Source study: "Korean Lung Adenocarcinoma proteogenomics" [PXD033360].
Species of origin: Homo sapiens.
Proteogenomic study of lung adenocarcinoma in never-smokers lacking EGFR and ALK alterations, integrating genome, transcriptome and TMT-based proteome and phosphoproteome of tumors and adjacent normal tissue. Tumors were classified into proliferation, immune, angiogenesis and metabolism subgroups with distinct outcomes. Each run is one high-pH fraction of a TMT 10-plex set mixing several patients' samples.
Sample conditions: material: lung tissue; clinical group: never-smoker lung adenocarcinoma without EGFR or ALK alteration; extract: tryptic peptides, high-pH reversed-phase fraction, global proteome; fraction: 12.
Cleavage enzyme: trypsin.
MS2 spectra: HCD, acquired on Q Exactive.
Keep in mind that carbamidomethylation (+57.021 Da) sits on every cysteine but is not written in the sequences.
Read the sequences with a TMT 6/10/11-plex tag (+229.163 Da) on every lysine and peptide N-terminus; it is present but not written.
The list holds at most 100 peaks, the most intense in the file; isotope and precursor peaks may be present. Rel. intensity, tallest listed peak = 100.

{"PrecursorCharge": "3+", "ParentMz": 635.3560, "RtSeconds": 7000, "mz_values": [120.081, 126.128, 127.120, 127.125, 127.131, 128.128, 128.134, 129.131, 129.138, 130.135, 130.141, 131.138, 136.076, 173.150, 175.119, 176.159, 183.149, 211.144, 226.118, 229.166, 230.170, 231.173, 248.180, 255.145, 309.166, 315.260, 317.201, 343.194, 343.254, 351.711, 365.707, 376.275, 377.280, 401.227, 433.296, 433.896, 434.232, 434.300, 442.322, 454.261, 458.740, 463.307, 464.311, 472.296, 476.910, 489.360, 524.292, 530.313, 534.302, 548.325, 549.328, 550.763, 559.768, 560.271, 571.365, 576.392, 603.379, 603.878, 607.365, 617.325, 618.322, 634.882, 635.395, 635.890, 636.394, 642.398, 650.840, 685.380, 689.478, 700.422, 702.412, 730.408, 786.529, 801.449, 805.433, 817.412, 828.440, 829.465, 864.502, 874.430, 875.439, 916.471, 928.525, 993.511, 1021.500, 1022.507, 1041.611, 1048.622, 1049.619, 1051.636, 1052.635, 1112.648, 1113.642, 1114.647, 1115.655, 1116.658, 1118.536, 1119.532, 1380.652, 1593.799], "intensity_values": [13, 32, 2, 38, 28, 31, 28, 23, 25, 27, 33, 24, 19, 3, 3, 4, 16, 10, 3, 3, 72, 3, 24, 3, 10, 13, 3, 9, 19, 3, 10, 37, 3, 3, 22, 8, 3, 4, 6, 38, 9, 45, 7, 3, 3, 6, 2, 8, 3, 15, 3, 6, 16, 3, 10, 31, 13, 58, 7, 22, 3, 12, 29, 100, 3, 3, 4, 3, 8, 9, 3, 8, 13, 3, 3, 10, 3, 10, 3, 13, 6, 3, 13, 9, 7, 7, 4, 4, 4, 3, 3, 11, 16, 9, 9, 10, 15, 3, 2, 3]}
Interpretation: SHYLADSDPLISK, confident
Modifications: only the fixed ones | Formula: C80[13C]8H140N18[15N]2O26 | Precursor error: +0.3 ppm | Backbone bonds with an ion: 11 of 12 | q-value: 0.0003 | Organism: Homo sapiens | Observed mass: 1903.046 Da | Residues whose order the peaks leave open: S7-D8
Annotated peaks:
- whole tag, 230.17
- y2, 463.31
- reporter ion, 127.13
- b2, 454.26
- y1, 376.28
- reporter ion, 130.14
- reporter ion, 126.13
- reporter ion, 128.13
- y3, 576.39
- reporter ion, 127.13
- reporter ion, 128.13
- reporter ion, 130.14
- reporter ion, 129.14
- reporter ion, 131.14
- reporter ion, 129.13
- b3, 617.33
- imm(Y), 136.08
- b8(2+), 559.77
- b8, 1118.54
- y5, 786.53
- b4(2+), 365.71
- b3(2+), 309.17
- b6(2+), 458.74
- b4, 730.41
- y4, 689.48
- y2+i, 464.31
- b8-H2O(2+), 550.76
- b8+i, 1119.53
- b8(2+)+i, 560.27
- b6, 916.47
- y1+i, 377.28
- b1, 317.20
- b5(2+), 401.23
- b5, 801.45
- whole tag+i, 231.17
- a4, 702.41
- reporter ion, 127.12